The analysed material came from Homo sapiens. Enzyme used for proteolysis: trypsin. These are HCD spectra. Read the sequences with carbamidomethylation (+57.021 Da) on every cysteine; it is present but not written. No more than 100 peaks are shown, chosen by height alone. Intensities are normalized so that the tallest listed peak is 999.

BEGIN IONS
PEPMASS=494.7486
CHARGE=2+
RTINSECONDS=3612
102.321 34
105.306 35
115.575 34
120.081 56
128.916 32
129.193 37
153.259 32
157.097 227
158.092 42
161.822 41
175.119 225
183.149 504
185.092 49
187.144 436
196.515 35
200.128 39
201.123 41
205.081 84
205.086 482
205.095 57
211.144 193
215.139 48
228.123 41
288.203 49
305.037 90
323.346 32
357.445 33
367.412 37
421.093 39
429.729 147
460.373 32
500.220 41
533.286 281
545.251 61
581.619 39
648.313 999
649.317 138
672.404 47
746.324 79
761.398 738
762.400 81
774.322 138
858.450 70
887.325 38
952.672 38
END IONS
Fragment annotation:
y1-NH3 158.092
y1 175.119
internal-PL-CO 183.149
internal-PL 211.144
y2 288.203
y7^2+ 429.729
y4 533.286
y5 648.313
y5 iso1 649.317
y6 761.398
y6 iso1 762.400
y7 858.450
Peptide: (+43.01)-SPLDNMIR
Confidence in the match: 99%
Molecular formula: C40H69N13O14S; Monoisotopic mass: 987.4808 Da; Error: +1.9 ppm; Share of listed intensity explained: 57%; Cleavages seen: 6 of 7; Protein: Transcription factor ETV6 (ETV6, P41212); Residues: 203-210; Taxon: Homo sapiens; Precursor neutral mass: 987.483 Da; Order not fixed by the main ion series: N5-M6